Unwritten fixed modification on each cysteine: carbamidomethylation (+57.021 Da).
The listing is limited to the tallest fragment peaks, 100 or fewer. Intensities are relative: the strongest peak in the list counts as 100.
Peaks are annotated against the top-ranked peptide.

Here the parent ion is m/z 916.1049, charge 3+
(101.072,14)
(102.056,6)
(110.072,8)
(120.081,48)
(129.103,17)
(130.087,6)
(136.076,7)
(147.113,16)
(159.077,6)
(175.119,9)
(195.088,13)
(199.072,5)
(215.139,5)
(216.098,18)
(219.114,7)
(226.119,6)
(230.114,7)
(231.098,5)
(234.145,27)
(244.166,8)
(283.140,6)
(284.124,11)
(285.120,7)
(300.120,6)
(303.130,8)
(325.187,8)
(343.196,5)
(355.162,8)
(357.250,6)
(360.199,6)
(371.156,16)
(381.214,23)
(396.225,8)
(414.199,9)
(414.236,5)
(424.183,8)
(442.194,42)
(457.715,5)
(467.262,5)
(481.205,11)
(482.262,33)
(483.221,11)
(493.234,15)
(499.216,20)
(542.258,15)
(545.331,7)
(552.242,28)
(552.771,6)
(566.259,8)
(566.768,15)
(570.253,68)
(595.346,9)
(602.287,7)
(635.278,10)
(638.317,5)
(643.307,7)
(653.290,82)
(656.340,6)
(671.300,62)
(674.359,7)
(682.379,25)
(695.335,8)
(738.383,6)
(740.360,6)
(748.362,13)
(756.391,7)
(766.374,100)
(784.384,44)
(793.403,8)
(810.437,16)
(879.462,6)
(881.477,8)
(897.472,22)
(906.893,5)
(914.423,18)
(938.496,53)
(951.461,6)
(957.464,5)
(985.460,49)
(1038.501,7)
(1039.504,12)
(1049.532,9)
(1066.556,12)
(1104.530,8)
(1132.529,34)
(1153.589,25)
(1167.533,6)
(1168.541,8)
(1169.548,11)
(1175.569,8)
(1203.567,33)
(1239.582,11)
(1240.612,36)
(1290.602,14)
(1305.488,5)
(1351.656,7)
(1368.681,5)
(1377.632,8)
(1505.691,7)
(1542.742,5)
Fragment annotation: imm. Q = 101.072 | imm. E = 102.056 | imm. F = 120.081 | y1-H2O = 129.103 | y1-NH3 = 130.087 | y1 = 147.113 | y2 = 234.145 | int. SSQ-H2O = 285.120 | int. SSQ = 303.130 | y3 = 381.214 | b7++ = 457.715 | y4 = 482.262 | b8++ = 493.234 | b9++ = 566.768 | y5 = 595.346 | b10++ = 602.287 | b5 = 656.340 | y6 = 682.379 | y7-NH3 = 793.403 | y7 = 810.437 | y8 = 881.477 | b7 = 914.423 | y9 = 938.496 | a8 = 957.464 | b8 = 985.460 | y10-NH3 = 1049.532 | y10 = 1066.556 | a9 = 1104.530 | b9 = 1132.529 | y11 = 1153.589 | a10 = 1175.569 | b10 = 1203.567 | y12 = 1240.612 | b11 = 1290.602 | y13-NH3 = 1351.656 | y13 = 1368.681 | b12 = 1377.632 | b13 = 1505.691 | y15 = 1542.742
Matches:
- LQREEEEAFASSQSSQGAQSLTFSK via the M+1 peak - 90%
Modified residues: none | Molecular formula: C115H181N33O45 | Protein match: Rab5 GDP/GTP exchange factor (RABGEF1, Q9UJ41) | Protein's organism: Homo sapiens | Observed mass: 2745.293 Da (M+1 peak) | Order not fixed by the main ion series: L1-E5

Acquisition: The biological source of the sample is Homo sapiens. Peptides were generated by digestion with trypsin. The method of fragmentation was HCD.